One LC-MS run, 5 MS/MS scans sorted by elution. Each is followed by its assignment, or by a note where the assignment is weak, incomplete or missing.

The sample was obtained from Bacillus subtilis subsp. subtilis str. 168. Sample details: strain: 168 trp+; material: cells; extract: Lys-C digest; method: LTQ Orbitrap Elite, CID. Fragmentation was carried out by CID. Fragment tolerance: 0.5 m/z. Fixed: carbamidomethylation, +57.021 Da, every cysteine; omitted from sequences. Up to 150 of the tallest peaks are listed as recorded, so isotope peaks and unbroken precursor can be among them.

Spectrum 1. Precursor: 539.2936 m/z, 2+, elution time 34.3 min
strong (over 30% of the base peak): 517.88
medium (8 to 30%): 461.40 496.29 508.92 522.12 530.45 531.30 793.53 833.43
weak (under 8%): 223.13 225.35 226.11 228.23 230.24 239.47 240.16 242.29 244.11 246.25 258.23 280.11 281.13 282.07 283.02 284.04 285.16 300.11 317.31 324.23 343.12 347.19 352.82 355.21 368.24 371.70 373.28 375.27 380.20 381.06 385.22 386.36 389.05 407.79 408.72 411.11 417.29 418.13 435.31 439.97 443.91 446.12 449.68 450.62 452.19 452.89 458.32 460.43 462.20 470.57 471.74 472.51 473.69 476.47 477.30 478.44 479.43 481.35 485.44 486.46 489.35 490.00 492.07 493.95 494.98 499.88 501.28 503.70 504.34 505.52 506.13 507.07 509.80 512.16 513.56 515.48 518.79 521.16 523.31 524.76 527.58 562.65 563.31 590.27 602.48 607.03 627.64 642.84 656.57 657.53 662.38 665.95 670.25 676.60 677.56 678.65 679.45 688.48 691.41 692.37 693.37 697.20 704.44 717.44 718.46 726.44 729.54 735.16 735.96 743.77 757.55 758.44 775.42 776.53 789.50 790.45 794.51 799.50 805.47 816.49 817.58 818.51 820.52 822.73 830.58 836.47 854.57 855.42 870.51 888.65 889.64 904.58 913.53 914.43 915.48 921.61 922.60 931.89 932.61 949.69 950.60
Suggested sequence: unknown

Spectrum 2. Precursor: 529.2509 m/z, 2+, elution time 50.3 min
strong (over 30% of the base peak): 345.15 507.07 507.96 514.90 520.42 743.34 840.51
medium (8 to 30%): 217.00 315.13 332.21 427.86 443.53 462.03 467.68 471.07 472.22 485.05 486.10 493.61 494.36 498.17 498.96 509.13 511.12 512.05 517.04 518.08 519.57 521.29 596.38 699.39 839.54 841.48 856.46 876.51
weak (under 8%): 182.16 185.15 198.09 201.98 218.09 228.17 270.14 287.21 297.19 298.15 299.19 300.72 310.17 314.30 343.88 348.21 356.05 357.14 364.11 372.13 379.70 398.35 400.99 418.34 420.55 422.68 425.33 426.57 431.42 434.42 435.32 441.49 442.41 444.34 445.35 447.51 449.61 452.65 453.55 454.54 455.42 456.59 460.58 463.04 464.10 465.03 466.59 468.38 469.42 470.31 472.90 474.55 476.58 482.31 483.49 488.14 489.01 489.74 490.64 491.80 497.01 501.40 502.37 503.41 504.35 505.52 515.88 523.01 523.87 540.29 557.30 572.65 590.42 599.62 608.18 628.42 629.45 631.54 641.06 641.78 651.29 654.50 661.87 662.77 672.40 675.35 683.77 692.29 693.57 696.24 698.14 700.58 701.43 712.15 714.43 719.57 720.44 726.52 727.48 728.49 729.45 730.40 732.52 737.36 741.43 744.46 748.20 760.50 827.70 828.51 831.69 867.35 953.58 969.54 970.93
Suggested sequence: NSIFNGDKY
Match confidence: more likely than not, 80%
Fragment annotation: 182.16 y1+, 185.15 b2-NH3+, 287.21 a3+, 297.19 b3-H2O+, 310.17 y2+, 315.13 b3+, 472.22 y8++, 520.42 precursor-H2O++, 596.38 y5+, 743.34 y6+, 744.46 y6+ M+1, 856.46 y7+, 876.51 b8+

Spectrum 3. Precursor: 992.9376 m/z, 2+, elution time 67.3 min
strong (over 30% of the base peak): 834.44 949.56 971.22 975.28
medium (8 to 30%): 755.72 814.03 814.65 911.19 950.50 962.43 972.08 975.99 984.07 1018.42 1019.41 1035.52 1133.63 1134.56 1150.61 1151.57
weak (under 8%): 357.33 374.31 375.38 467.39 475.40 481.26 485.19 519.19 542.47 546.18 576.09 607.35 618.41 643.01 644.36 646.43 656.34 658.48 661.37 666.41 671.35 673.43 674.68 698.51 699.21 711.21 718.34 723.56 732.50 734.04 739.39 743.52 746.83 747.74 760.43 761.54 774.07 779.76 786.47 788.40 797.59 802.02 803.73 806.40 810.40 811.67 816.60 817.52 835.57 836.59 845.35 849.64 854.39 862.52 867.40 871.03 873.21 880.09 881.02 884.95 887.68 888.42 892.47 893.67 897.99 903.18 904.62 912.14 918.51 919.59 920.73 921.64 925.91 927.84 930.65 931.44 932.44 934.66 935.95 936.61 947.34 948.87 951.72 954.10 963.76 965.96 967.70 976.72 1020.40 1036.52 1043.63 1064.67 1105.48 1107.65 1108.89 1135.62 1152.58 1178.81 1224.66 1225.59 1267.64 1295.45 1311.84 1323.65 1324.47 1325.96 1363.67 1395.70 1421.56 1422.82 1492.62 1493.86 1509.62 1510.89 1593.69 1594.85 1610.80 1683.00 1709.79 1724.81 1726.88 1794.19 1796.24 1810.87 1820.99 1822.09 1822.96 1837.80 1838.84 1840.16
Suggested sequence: no confident match

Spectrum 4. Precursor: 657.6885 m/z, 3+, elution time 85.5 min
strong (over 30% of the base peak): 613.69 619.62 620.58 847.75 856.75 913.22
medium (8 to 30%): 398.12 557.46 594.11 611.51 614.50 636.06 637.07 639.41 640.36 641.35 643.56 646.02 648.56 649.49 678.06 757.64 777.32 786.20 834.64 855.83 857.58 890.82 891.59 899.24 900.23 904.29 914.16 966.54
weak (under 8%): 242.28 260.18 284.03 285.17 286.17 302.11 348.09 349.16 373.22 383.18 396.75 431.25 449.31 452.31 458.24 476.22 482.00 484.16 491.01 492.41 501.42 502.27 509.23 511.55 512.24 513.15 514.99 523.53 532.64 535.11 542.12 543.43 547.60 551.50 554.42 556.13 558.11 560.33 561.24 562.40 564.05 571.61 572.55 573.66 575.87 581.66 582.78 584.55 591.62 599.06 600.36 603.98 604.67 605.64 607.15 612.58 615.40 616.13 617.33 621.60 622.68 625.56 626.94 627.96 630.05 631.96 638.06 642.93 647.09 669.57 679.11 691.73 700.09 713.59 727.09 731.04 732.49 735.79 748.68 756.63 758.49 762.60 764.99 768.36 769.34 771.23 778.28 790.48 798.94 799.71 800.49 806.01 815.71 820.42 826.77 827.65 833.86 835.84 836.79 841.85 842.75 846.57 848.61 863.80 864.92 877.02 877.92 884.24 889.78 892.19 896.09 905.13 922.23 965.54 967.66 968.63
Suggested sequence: DGEVTDDTRIRAALPTIK
Match confidence: highly likely, 95%
Fragment annotation: 260.18 y2+, 302.11 b3+, 458.24 y4+, 502.27 b5+, 557.46 y15+++, 611.51 y11-H2O++, 619.62 y17+++, 678.06 y12++, 757.64 b14++, 786.20 y14++, 856.75 b16++, 913.22 b17++

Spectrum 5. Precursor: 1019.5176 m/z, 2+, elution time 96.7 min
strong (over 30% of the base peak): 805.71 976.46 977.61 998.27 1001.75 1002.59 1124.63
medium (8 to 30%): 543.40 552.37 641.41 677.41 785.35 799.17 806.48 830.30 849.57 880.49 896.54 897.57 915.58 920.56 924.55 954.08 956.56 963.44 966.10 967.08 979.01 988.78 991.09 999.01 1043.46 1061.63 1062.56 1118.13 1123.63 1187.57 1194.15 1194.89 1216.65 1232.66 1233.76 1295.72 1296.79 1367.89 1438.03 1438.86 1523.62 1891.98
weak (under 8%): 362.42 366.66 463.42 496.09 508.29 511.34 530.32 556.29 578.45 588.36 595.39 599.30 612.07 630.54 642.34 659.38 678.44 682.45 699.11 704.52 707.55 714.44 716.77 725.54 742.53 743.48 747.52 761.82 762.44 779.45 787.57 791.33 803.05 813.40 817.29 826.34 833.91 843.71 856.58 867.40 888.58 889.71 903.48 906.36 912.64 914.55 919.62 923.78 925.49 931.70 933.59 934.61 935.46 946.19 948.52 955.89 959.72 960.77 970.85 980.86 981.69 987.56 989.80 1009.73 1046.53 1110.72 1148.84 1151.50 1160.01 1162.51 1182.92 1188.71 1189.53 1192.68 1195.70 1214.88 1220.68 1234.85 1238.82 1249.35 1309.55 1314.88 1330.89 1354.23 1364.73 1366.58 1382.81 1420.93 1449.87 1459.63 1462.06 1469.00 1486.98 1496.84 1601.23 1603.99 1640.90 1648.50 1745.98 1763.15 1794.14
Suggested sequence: unknown